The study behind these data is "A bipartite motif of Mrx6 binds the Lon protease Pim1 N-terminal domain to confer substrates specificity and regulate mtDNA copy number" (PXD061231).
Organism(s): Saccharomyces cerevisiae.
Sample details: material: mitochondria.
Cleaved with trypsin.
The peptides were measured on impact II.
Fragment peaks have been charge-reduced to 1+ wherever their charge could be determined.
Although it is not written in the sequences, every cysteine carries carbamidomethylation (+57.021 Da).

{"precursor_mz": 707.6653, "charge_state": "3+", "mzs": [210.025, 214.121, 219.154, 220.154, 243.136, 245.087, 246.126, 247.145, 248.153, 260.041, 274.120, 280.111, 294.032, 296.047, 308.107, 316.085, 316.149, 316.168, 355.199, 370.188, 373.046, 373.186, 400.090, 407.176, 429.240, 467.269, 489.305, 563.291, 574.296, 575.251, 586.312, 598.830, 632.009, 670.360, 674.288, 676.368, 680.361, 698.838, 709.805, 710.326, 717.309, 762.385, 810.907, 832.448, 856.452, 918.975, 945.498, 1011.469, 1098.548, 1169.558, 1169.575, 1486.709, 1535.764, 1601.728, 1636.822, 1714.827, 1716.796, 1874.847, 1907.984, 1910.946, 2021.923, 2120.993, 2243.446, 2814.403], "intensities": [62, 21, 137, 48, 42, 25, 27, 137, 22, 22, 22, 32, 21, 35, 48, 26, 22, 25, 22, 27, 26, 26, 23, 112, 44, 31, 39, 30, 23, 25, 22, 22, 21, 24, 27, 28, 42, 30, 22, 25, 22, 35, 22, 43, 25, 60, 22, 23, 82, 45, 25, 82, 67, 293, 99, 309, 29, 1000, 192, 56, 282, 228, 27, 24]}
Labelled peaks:
243.14 → internal EI
247.15 → b2
280.11 → internal FC-CO
308.11 → internal FC
316.15 → internal IDS
407.18 → b3
489.31 → y5
586.31 → y6-H2O
832.45 → y8
1011.47 → y18 2+
1098.55 → y10
1169.58 → y11
1486.71 → y14
1601.73 → y15
1714.83 → y16
1874.85 → y17
2021.92 → y18
2120.99 → p
Sequences that fit:
* VFCIDSETAHEIDDGVSVK 0.99
Modified residues: only the fixed ones | Molecular formula: C90H141N23O34S | Bonds covered: 9 of 18 | Observed mass: 2119.974 Da | Order not fixed by the main ion series: S6-T8, H10-E11, I12-D14, G15-K19